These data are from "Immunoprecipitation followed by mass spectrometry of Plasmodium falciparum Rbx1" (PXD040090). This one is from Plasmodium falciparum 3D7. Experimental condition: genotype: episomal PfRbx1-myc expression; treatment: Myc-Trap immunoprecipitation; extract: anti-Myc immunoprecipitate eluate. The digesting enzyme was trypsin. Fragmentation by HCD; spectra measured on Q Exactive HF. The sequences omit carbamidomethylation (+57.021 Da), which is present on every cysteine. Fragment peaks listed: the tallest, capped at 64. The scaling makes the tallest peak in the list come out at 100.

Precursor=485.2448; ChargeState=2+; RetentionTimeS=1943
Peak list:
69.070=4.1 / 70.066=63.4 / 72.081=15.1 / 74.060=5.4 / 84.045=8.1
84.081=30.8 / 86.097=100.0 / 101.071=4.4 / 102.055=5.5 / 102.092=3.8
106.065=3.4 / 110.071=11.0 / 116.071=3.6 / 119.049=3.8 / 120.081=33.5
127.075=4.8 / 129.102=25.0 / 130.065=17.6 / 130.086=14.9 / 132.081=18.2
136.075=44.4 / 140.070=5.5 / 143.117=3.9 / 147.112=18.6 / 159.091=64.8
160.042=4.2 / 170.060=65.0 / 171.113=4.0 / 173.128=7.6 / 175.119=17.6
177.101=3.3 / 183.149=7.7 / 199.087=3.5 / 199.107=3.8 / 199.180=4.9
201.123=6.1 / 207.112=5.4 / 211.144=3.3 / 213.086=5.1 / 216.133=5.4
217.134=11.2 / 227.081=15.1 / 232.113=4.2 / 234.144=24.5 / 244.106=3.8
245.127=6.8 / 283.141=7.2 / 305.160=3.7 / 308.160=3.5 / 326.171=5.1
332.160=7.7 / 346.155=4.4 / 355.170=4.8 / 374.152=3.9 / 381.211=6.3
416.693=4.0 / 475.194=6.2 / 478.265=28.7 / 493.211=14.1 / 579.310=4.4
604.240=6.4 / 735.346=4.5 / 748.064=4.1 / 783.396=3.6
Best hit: WGFTPFSK
P(correct): 99%
Mods: none
Chemical formula: C49H64N10O11
Mass error: -0.6 ppm
Intensity explained: 40%
Bond coverage: 7 of 7
Taxon: Plasmodium falciparum
Neutral mass: 968.475 Da
Order not fixed by the main ion series: none
What each peak is:
m/z 159.091: imm W
m/z 70.066: imm P
m/z 120.081: imm F
m/z 84.081: imm K-NH3
m/z 478.265: y4
m/z 129.102: y1-H2O
m/z 234.144: y2
m/z 147.112: y1
m/z 130.086: y1-NH3
m/z 332.160: int(PFS)
m/z 381.211: y3
m/z 74.060: imm T
m/z 216.133: y2-H2O
m/z 579.310: y5
m/z 244.106: b2
m/z 783.396: y7